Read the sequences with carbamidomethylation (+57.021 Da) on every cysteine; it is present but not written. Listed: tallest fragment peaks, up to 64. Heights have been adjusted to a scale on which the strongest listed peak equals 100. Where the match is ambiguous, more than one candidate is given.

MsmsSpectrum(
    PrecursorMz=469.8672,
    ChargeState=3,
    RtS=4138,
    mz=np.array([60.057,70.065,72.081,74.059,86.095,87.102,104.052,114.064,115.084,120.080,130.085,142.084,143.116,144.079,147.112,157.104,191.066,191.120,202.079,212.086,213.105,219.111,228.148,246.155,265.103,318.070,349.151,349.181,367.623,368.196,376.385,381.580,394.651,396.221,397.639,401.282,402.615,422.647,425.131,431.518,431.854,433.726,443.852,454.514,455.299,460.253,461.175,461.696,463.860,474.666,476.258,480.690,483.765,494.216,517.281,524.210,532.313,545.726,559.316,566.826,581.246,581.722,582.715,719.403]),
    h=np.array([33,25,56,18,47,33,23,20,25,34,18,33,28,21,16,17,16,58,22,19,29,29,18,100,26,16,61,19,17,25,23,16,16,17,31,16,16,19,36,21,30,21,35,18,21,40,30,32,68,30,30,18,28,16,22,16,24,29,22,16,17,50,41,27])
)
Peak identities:
mz,ion
246.16,y2 +AR
460.25,y4 +VD
559.32,y5 +V
494.22,y9^2+
228.15,y2-18
463.86,p-18^3+
72.08,immonium V
120.08,immonium F
Matches:
- DAFSGFGEVVDAR, carrying a calcium ion in place of two protons (+37.947 Da) at an undetermined site 40%

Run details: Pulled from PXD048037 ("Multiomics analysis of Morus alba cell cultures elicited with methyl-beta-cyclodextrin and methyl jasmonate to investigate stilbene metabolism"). Sample: Morus alba. The sample: material: suspension culture cells; extract: total protein, phenol extraction, tryptic digest. Enzyme: trypsin. The fragmentation method was CID, and the measurements were made on 6550 iFunnel Q-TOF LC/MS.